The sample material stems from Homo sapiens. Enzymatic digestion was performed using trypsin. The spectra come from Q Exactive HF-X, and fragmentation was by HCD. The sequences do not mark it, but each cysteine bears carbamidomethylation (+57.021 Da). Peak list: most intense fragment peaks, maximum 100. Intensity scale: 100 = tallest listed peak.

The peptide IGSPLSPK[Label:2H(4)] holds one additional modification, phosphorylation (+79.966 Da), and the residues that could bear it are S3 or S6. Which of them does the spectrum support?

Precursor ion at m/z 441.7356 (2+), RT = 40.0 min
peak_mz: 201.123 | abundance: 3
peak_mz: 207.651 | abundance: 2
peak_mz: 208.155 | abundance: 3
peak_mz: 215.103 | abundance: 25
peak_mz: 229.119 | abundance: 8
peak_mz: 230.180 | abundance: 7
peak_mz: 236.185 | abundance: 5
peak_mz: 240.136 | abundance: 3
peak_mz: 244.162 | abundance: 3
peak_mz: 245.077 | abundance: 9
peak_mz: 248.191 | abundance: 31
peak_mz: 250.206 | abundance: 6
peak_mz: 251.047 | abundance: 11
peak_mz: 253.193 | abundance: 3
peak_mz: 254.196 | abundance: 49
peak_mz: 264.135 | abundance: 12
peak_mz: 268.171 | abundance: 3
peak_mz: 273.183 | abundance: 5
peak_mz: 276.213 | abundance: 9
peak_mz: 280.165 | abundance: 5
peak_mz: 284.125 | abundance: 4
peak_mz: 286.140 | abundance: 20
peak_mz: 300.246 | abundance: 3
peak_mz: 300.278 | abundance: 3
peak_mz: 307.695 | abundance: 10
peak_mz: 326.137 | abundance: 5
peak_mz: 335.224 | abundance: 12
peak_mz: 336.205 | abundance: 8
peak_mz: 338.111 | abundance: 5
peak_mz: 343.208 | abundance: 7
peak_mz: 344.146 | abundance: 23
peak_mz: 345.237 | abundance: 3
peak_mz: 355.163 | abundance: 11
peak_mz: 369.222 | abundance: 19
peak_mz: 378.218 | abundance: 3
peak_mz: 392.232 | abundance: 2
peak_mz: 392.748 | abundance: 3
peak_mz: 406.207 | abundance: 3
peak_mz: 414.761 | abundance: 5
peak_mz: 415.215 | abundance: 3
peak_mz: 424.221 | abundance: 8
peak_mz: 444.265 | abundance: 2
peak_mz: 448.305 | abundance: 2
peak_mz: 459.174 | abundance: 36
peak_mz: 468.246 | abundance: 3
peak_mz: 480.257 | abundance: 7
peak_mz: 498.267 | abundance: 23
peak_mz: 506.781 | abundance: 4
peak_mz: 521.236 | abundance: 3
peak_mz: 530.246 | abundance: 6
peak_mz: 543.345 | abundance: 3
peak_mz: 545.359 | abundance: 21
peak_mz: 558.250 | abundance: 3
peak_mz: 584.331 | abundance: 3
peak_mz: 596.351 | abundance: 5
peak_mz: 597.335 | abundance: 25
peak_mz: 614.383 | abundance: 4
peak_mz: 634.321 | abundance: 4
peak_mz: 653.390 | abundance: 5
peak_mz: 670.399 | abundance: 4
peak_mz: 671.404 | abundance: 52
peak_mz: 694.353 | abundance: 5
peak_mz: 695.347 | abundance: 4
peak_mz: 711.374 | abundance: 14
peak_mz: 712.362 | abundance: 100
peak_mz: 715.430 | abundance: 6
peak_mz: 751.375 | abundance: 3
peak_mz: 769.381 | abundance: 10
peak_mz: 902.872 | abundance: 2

The site is S3, that is, IGS[Phospho]PLSPK[Label:2H(4)]. The ion evidence from y(3)+ at 335.224, b(3)+ at 338.111 and y(5)+ at 545.359 matches a modified S3 and not a modification on S6.

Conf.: confident, 99%
Assigned peaks: y(2)+ at 248.19, y(3)+ at 335.22, y(4)+ at 448.31, y(5)+ at 545.36, y(5)++ at 273.18, y(6)+ at 712.36, y(7)+ at 769.38, b(3)+ at 338.11, y(2)-H2O+ at 230.18, y(6)-H3PO4+ at 614.38, y(6)-H2O+ at 694.35, y(6)-H3PO4++ at 307.70, y(7)-H3PO4+ at 671.40, y(7)-H2O+ at 751.38, y(7)-H3PO4++ at 336.21, b(3)-H3PO4+ at 240.14, b(5)-H2O+ at 530.25, parent-H3PO4++ at 392.75